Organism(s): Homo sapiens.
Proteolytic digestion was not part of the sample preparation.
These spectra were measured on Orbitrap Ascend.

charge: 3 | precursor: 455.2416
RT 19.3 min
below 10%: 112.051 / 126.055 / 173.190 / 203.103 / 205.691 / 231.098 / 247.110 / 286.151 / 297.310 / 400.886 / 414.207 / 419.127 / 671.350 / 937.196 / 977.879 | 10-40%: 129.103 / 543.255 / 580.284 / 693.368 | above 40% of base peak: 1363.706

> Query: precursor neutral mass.
With 1.00728 as the proton mass, (m/z − 1.00728) × 3 = 1362.703 Da.

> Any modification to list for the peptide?
No, none.

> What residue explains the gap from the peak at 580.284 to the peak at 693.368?
The spacing of 113.084 matches leucine or isoleucine (L/I), whose residue mass is 113.084.

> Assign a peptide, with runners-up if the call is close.
REQEKLNRQY
Chance of being right: 99%

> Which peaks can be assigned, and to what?
580.284: y4; 693.368: y5; 286.151: b2; 414.207: b3; 543.255: b4; 671.350: b5; 1363.706: precursor

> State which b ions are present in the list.
b2, b3, b4 and b5.

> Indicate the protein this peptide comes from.
N-acetyllactosaminide beta-1,3-N-acetylglucosaminyltransferase 2 (B3GNT2, Q9NY97), residues 61 to 70.

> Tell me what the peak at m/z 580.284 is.
The peak at m/z 580.284 is y4: the last 4 residues (NRQY), charge 1+.